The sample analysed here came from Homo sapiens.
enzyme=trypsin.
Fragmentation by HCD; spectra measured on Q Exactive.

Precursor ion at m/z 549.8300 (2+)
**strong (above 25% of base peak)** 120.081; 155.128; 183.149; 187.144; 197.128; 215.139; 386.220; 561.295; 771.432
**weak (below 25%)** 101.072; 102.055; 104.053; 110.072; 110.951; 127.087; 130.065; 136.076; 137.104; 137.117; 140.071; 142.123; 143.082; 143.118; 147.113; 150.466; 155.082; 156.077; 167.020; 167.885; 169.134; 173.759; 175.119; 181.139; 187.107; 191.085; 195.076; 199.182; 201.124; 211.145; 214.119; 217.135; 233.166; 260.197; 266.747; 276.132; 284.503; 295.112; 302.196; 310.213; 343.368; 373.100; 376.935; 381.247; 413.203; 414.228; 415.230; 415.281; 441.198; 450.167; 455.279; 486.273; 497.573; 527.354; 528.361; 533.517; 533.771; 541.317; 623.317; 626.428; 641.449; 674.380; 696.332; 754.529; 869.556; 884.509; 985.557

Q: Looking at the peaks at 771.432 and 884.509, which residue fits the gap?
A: Difference 113.077, in line with leucine or isoleucine (L/I) (residue mass 113.084).

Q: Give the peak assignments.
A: 155.128 y1 +K[Label:13C(6)15N(2)], 414.228 y4 +GAM, 561.295 y5 +F, 674.380 y6 +L, 771.432 y7 +P, 386.220 y7²⁺, 884.509 y8 +L, 985.557 y9 +T, 215.139 b2 +LT, 137.117 y1-H2O, 197.128 b2-H2O, 310.213 b3-H2O, 187.144 a2, 541.317 precursor-NH3²⁺, 276.132 FGA internal, 486.273 PLFGA internal, 104.053 Imm-M, 120.081 Imm-F

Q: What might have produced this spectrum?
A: LTLPLFGAMK[Label:13C(6)15N(2)]
Estimated probability: 0.99
Next best: none close

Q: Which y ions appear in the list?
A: y1, y4, y5, y6, y7, y8 and y9.

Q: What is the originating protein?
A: Kanadaptin (SLC4A1AP, Q9BWU0), residues 549 to 558.